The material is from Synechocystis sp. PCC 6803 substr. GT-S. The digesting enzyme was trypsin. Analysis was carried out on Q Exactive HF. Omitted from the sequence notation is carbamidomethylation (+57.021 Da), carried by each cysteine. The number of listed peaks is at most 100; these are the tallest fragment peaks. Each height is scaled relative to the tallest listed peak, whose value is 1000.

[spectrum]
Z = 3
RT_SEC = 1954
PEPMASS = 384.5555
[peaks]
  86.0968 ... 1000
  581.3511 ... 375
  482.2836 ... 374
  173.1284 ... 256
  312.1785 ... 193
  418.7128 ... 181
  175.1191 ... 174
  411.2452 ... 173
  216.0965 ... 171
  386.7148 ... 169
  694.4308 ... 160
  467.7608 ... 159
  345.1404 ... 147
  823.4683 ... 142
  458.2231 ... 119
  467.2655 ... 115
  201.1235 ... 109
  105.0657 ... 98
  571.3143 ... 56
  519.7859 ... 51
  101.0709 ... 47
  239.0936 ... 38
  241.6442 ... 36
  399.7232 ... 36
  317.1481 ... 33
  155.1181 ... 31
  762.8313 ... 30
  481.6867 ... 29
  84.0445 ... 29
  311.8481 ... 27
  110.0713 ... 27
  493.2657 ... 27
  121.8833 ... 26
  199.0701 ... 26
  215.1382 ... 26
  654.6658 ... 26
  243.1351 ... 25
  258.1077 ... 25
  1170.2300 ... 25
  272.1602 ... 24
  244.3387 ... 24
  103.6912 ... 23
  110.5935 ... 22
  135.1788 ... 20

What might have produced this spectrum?
LSQEIVAVHR
Estimated confidence: 99%

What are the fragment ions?
84.0445 (immonium E-H2O), 86.0968 (immonium L/I), 101.0709 (immonium Q), 110.0713 (immonium H), 173.1284 (a2), 175.1191 (y1), 201.1235 (b2), 215.1382 (internal-EI-CO), 216.0965 (internal-SQ), 241.6442 (y4++), 243.1351 (internal-EI), 258.1077 (internal-QE), 312.1785 (y2), 345.1404 (internal-SQE), 411.2452 (y3), 458.2231 (b4), 467.2655 (y8-H2O++), 467.7608 (y8-NH3++), 482.2836 (y4), 519.7859 (y9++), 571.3143 (b5), 581.3511 (y5), 694.4308 (y6), 823.4683 (y7)